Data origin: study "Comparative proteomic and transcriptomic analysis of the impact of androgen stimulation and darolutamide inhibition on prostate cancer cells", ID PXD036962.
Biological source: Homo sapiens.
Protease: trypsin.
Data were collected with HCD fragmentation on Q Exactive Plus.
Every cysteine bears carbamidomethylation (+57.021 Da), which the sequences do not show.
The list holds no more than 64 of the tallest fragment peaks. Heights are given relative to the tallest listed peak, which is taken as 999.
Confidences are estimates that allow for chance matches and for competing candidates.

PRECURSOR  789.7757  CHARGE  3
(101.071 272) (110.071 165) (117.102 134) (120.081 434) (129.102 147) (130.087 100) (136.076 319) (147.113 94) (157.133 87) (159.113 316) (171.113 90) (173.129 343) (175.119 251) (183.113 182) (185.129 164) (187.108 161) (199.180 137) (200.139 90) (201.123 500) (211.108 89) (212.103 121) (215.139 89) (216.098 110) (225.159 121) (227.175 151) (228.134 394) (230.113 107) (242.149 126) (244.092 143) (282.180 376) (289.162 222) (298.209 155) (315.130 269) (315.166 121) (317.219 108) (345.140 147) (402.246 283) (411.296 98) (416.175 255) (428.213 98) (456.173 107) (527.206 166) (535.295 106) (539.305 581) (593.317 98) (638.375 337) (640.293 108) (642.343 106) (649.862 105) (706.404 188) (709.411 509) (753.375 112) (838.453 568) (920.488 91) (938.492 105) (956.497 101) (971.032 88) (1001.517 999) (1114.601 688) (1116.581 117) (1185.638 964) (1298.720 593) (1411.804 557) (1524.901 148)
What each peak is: imm Q at 101.071, imm H at 110.071, imm Y at 136.076, int. AI-CO at 157.133, int. SV-CO at 159.113, int. AV at 171.113, a2 at 173.129, y1 at 175.119, b2-H2O at 183.113, int. AI at 185.129, int. SV at 187.108, int. IL-CO at 199.180, int. VQ-CO at 200.139, b2 at 201.123, int. QT-H2O at 212.103, int. TN at 216.098, int. IL at 227.175, int. VQ at 228.134, int. QT at 230.113, int. NE at 244.092, b3-H2O at 282.180, y2 at 289.162, int. NEA at 315.130, int. SVQ at 315.166, int. TNE at 345.140, y3 at 402.246, int. AILL at 411.296, int. TNEA at 416.175, int. NEAI at 428.213, y4 at 539.305, y10²⁺ at 593.317, y5 at 638.375, y11²⁺ at 649.862, y12²⁺ at 706.404, y6 at 709.411, y7 at 838.453, b9-H2O at 938.492, b9 at 956.497, y8 at 1001.517, y9 at 1114.601, y10 at 1185.638, y11 at 1298.720, y12 at 1411.804, y13 at 1524.901
Assignment: ISVQTNEAILLALYEAVHLNR, probability 0.99
PTMs: none
Formula: C106H175N29O32
Theoretical neutral mass: 2366.2958 Da
Matched intensity: 83%
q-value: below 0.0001
Protein match: Armadillo-like helical domain-containing protein 3 (ARMH3, Q5T2E6)
Species: Homo sapiens
Measured neutral mass: 2366.305 Da
Residues the ladder does not order: I1-S2, V3-A8